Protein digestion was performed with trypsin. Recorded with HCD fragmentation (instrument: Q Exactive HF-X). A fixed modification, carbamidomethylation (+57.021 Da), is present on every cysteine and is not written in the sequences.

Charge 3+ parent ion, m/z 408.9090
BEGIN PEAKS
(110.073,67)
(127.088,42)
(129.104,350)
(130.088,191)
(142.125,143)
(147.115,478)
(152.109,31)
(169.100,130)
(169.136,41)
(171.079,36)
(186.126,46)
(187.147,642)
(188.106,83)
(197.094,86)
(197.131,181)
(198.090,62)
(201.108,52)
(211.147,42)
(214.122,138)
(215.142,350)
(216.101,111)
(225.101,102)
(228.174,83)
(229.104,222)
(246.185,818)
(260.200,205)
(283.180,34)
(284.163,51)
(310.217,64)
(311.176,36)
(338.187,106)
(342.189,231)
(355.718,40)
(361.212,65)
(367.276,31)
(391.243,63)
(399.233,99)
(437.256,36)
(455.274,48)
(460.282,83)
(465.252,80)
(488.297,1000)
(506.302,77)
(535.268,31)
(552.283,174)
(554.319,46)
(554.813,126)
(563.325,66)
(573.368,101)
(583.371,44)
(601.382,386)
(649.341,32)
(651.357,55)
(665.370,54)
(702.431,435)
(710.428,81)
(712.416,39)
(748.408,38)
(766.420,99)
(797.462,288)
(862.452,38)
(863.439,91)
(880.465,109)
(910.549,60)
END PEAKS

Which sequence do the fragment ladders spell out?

The precursor, m/z 408.9090 with charge state 3+, has neutral mass 1223.705 Da.

For the y series, read from the C-terminus and start from water plus a proton (19.018):
y1 147.115: +128.097 = K
y2 246.185: +99.070 = V
y3 361.212: +115.027 = D
y4 460.282: +99.070 = V
y5 573.368: +113.086 = L/I
y6 710.428: +137.060 = H
y7 797.462: +87.034 = S
y8 910.549: +113.087 = L/I
From the last y ion to the intact peptide (MH+): 314.16 = a gap that fits K + W (order open)

Combined: [gap 314.16]LSHLVDVK. These steps give only the mass of each gap. Leu and Ile weigh the same, so both are written L.

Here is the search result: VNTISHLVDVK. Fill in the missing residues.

314.16 = VNT (calculated 314.159)
Calculated mass 1223.687 Da; observed 1223.705 Da.

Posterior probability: 99%
Marked peaks: 110.073 immonium H; 129.104 y1-18; 130.088 y1-17; 147.115 y1; 186.126 a2; 197.094 b2-17; 214.122 b2; 228.174 y2-18; 246.185 y2; 338.187 ISH internal; 355.718 y6(2+); 361.212 y3; 399.233 y7(2+); 437.256 SHLV internal; 460.282 y4; 465.252 HLVD internal; 506.302 y9(2+); 554.319 y10-18(2+); 554.813 y10-17(2+); 563.325 y10(2+); 573.368 y5; 710.428 y6; 748.408 b7-17; 797.462 y7; 910.549 y8